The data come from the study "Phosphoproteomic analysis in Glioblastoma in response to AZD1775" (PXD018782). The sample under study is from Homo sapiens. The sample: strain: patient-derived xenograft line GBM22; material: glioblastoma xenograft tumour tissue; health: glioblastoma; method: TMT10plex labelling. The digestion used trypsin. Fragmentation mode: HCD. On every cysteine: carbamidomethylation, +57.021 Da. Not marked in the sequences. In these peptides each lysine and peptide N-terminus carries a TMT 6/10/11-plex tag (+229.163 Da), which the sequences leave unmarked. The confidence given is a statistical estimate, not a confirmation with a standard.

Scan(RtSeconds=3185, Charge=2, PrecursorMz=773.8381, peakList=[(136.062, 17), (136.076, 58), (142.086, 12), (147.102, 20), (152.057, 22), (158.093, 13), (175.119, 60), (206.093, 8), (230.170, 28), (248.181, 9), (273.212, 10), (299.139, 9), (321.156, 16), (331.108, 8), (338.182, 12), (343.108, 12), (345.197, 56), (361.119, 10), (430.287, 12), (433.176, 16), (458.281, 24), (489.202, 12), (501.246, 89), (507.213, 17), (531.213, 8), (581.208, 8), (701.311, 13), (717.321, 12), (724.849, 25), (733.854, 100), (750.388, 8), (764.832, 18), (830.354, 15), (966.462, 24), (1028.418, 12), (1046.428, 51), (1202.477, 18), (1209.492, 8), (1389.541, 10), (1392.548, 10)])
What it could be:
1) DIY[Phospho]ETDYYR, almost certain
Modifications: phosphorylation on Y3; Chemical formula: C64[13C]4H97N13[15N]O25P; Calculated mass: 1545.6591 Da; Precursor mass error: +1.6 ppm; Matched intensity: 60%; Precursor neutral mass: 1545.662 Da; Order taken from the database: T5-D6
Interpreted peaks: 175.119 (y1+) | 338.182 (y2+) | 501.246 (y3+) | 717.321 (y5+) | 1202.477 (y8+) | 345.197 (b1+) | 458.281 (b2+) | 701.311 (b3+) | 830.354 (b4+) | 1046.428 (b6+) | 1209.492 (b7+) | 158.093 (y1-NH3+) | 321.156 (y2-NH3+) | 1028.418 (b6-H2O+) | 430.287 (a2+) | 724.849 (precursor-H3PO4++) | 764.832 (precursor-H2O++) | 136.076 (Imm-Y) | 230.170 (cleaved tag)